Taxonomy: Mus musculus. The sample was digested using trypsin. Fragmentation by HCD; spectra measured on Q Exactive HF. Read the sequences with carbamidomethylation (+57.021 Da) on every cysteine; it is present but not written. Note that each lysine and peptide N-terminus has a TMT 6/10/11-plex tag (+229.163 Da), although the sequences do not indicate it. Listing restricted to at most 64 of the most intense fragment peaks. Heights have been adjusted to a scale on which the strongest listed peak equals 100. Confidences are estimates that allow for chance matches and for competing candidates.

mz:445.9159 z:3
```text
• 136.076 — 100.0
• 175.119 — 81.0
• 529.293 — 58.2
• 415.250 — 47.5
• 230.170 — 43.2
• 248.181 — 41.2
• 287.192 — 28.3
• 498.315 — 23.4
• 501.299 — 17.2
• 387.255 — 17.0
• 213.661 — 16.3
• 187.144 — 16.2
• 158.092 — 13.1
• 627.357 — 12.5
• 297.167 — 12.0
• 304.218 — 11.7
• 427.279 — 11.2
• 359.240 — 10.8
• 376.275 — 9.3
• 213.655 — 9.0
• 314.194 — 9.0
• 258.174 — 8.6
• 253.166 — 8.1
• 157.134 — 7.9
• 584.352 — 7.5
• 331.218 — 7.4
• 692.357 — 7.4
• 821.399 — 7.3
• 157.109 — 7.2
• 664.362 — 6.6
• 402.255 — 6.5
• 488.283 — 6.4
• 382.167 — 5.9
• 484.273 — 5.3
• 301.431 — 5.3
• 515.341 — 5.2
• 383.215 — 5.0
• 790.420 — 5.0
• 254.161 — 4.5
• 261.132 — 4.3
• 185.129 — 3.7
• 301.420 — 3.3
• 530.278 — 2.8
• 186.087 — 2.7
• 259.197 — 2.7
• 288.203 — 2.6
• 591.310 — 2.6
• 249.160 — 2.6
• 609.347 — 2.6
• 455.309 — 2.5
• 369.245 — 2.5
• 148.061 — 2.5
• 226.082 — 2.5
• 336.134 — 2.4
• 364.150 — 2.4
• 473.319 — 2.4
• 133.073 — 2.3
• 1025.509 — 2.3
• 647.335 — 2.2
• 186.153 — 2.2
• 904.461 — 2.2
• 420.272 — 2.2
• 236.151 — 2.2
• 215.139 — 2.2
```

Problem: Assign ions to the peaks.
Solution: [(175.12, "y1 +R"), (331.22, "y2 +R"), (515.34, "y4 +AI"), (258.17, "y4^2"), (287.19, "b1 +G"), (415.25, "b2 +Q"), (529.29, "b3 +N"), (692.36, "b4 +Y"), (821.40, "b5 +E"), (157.11, "y1-H2O"), (158.09, "y1-NH3"), (314.19, "y2-NH3"), (427.28, "y3-NH3"), (498.32, "y4-NH3"), (627.36, "y5-NH3"), (790.42, "y6-NH3"), (904.46, "y7-NH3"), (259.20, "a1"), (387.26, "a2"), (501.30, "a3"), (664.36, "a4"), (157.13, "internal AI-CO"), (185.13, "internal AI"), (364.15, "internal YEA"), (136.08, "Y immonium"), (230.17, "tag ion")]

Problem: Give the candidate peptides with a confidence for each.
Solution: GQNYEAIRR
How sure: firm, 99%
Next best: none close

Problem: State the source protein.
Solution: Calpain-12 (Capn12, Q9ER56), residues 29 to 37.